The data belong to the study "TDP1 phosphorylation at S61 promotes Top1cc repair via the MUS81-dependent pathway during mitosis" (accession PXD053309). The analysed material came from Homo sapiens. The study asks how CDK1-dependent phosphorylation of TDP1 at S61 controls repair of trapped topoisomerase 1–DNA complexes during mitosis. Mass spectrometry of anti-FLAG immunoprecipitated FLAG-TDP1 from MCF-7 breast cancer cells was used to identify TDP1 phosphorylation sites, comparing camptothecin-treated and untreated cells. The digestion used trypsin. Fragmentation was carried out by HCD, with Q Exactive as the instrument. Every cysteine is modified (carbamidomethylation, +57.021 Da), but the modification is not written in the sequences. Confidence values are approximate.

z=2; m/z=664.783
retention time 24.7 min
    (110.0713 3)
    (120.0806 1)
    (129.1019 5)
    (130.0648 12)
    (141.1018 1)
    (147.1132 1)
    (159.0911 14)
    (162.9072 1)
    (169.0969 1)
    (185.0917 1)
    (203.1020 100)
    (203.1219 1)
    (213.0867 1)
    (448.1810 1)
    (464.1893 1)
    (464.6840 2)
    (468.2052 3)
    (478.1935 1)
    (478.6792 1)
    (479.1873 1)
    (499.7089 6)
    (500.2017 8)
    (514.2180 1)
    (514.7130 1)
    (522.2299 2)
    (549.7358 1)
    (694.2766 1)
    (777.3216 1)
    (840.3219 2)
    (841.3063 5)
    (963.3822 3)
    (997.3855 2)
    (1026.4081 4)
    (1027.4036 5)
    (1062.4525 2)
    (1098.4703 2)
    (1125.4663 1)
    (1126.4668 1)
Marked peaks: 203.1020 [y2 +PS] | 169.0969 [b2 +AP] | 522.2299 [b5 +DTH] | 694.2766 [b7 +GN(+0.98)] | 841.3063 [b8 +M(+15.99)] | 1027.4036 [b9 +W] | 1126.4668 [b10 +V] | 185.0917 [y2-H2O] | 464.1893 [y8-NH3++] | 514.2180 [y9-H2O++] | 514.7130 [y9-NH3++] | 141.1018 [a2] | 1098.4703 [a10] | 213.0867 [int. PD] | 110.0713 [imm. H] | 159.0911 [imm. W]
Likeliest peptide: APDTHGN(+0.98)M(+15.99)WVPS
Estimated confidence: probable
PTMs: deamidation on N7 and oxidation on M8
Chemical formula: C57H81N15O20S
Theoretical neutral mass: 1327.5503 Da
Intensity explained: 71%
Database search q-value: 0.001
From protein: Tyrosyl-DNA phosphodiesterase 1 (TDP1, Q9NUW8)
Order not fixed by the main ion series: A1-P2, D3-H5, G6-N7, P11-S12